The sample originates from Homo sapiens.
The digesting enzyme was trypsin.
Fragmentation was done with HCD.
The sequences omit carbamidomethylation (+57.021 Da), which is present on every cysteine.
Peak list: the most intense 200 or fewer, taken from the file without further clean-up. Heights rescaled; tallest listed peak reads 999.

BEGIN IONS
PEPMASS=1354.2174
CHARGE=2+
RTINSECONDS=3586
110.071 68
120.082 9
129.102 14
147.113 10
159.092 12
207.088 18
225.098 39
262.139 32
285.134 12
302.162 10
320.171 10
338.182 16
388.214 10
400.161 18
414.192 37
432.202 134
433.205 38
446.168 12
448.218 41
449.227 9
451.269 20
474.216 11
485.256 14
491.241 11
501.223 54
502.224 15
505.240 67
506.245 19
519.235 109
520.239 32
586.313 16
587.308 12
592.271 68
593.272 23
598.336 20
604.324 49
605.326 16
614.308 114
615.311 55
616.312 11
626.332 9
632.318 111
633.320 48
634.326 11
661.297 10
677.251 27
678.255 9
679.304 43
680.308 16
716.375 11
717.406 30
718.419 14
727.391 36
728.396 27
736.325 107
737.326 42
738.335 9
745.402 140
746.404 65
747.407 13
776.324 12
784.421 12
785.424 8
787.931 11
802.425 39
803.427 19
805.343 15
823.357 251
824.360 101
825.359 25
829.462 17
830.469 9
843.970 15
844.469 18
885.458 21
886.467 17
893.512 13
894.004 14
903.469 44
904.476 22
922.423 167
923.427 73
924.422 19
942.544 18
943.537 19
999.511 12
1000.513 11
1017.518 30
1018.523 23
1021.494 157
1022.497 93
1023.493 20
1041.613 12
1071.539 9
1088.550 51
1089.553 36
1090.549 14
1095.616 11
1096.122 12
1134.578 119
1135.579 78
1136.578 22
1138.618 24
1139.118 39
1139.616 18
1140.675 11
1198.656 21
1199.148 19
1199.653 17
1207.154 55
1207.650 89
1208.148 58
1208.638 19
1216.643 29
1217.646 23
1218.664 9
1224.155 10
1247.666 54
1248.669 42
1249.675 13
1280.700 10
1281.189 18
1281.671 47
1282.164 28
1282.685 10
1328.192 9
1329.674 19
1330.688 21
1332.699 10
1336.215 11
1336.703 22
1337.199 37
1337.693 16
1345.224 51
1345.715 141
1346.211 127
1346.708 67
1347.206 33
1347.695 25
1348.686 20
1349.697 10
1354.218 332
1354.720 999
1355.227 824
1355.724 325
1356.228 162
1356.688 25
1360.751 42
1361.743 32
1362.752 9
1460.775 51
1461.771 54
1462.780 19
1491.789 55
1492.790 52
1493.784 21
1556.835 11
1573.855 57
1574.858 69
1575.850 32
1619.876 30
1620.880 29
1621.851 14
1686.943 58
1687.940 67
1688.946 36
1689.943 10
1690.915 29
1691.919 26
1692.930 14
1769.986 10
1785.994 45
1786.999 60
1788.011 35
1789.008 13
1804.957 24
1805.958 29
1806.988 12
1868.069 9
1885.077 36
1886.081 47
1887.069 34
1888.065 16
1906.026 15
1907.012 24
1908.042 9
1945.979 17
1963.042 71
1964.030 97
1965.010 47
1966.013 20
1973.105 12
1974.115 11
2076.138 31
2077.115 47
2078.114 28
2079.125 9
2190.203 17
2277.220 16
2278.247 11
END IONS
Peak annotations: 147.113 = y1 +K | 262.139 = y2 +D | 448.218 = y3 +W | 505.240 = y4 +G | 592.271 = y5 +S | 679.304 = y6 +S | 736.325 = y7 +G | 823.357 = y8 +S | 922.423 = y9 +V | 1021.494 = y10 +V | 1134.578 = y11 +I | 1247.666 = y12 +I | 1360.751 = y13 +L | 1491.789 = y14 +M | 1619.876 = y15 +K | 1690.915 = y16 +A | 1804.957 = y17 +N | 1906.026 = y18 +T | 1963.042 = y19 +G | 1138.618 = y22 2+ +SLL | 1207.154 = y23 2+ +H | 432.202 = b3 +FFH | 519.235 = b4 +S | 632.318 = b5 +L | 745.402 = b6 +L | 802.425 = b7 +G | 903.469 = b8 +T | 1017.518 = b9 +N | 1088.550 = b10 +A | 1216.643 = b11 +K | 1460.775 = b13 +ML | 1573.855 = b14 +I | 1686.943 = b15 +I | 843.970 = b15 2+ | 1785.994 = b16 +V | 893.512 = b16 2+ | 1885.077 = b17 +V | 129.102 = y1-H2O | 661.297 = y6-H2O | 805.343 = y8-H2O | 414.192 = b3-H2O | 501.223 = b4-H2O | 614.308 = b5-H2O | 727.391 = b6-H2O | 784.421 = b7-H2O | 885.458 = b8-H2O | 999.511 = b9-H2O | 1329.674 = b12-H2O | 1556.835 = b14-NH3 | 1868.069 = b17-NH3 | 491.241 = a4 | 604.324 = a5 | 717.406 = a6 | 1345.224 = precursor-H2O 2+ | 1345.715 = precursor-NH3 2+ | 1354.218 = precursor 2+ | 207.088 = internal-HS-H2O | 225.098 = internal-HS | 285.134 = internal-FH | 320.171 = internal-HSL-H2O | 338.182 = internal-HSL | 446.168 = internal-SGWD | 451.269 = internal-HSLL | 110.071 = imm. H | 120.082 = imm. F | 159.092 = imm. W | 433.205 = b3 13C | 502.224 = b4-H2O 13C | 506.245 = y4 13C | 520.239 = b4 13C | 593.272 = y5 13C | 605.326 = a5 13C | 615.311 = b5-H2O 13C | 616.312 = b5-H2O 13C2 | 633.320 = b5 13C | 634.326 = b5 13C2 | 680.308 = y6 13C | 728.396 = b6-H2O 13C | 737.326 = y7 13C | 738.335 = y7 13C2 | 746.404 = b6 13C | 747.407 = b6 13C2 | 785.424 = b7-H2O 13C | 803.427 = b7 13C | 824.360 = y8 13C | 825.359 = y8 13C2 | 844.469 = b15 2+ 13C | 886.467 = b8-H2O 13C | 904.476 = b8 13C | 923.427 = y9 13C | 924.422 = y9 13C2 | 1000.513 = b9-H2O 13C | 1018.523 = b9 13C | 1022.497 = y10 13C | 1023.493 = y10 13C2 | 1089.553 = b10 13C | 1090.549 = b10 13C2 | 1135.579 = y11 13C | 1136.578 = y11 13C2 | 1139.118 = y22 2+ 13C | 1139.616 = y22 2+ 13C2 | 1207.650 = y23 2+ 13C | 1208.148 = y23 2+ 13C2 | 1217.646 = b11 13C | 1248.669 = y12 13C | 1249.675 = y12 13C2 | 1330.688 = b12-H2O 13C | 1346.211 = precursor-NH3 2+ 13C | 1346.708 = precursor-NH3 2+ 13C2 | 1347.206 = precursor-NH3 2+ 13C3 | 1354.720 = precursor 2+ 13C | 1355.227 = precursor 2+ 13C2 | 1355.724 = precursor 2+ 13C3 | 1361.743 = y13 13C | 1362.752 = y13 13C2 | 1461.771 = b13 13C | 1462.780 = b13 13C2 | 1492.790 = y14 13C | 1493.784 = y14 13C2 | 1574.858 = b14 13C | 1575.850 = b14 13C2 | 1620.880 = y15 13C | 1687.940 = b15 13C | 1688.946 = b15 13C2 | 1689.943 = b15 13C3 | 1691.919 = y16 13C | 1692.930 = y16 13C2 | 1786.999 = b16 13C | 1788.011 = b16 13C2 | 1789.008 = b16 13C3 | 1805.958 = y17 13C | 1886.081 = b17 13C | 1887.069 = b17 13C2 | 1888.065 = b17 13C3 | 1964.030 = y19 13C
Candidates, best first:
#1 FFHSLLGTNAKMLIIVVSGSSGWDK (confidence 99%)
Modified residues: none; Theoretical neutral mass: 2706.4203 Da; Precursor mass error: -0.0 ppm; Protein match: Histamine N-methyltransferase (HNMT, P50135); Position in protein: 157-181; Neutral mass: 2706.420 Da; Residues whose order the peaks leave open: none